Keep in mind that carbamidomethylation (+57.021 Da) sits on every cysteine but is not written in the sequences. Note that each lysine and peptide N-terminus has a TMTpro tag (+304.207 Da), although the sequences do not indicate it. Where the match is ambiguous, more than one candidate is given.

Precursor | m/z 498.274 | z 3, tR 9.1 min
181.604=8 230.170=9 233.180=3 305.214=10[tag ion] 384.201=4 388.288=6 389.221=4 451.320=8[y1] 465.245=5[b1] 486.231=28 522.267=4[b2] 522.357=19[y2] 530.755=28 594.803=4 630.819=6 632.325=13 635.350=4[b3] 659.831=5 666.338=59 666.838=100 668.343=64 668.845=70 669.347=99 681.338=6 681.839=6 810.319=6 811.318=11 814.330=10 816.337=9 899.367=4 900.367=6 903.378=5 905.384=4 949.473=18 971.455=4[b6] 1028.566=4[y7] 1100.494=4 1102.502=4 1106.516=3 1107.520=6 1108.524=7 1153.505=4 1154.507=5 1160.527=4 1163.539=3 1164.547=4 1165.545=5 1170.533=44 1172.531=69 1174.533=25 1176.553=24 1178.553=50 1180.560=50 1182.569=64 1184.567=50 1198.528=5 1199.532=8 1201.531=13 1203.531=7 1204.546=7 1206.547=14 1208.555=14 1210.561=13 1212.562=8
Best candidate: CGIQADAK, carrying a sodium ion in place of a proton (+21.982 Da) at an undetermined site
Posterior probability: 40%
Other possibilities: anything else, 60%

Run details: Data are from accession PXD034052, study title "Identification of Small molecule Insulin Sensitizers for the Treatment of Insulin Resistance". In terms of species, the sample is from Mus musculus. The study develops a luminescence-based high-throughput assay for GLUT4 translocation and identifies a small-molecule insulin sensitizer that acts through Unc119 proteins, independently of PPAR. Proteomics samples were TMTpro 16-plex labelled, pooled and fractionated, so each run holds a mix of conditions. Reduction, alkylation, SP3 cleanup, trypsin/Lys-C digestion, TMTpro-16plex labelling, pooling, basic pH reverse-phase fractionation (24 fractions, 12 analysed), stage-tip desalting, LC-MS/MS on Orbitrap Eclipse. Recorded for this sample: multiplex: pooled TMTpro-16plex channels of mixed experimental conditions. Proteolysis was carried out with trypsin. Precursors were fragmented using HCD; instrument: Orbitrap Eclipse.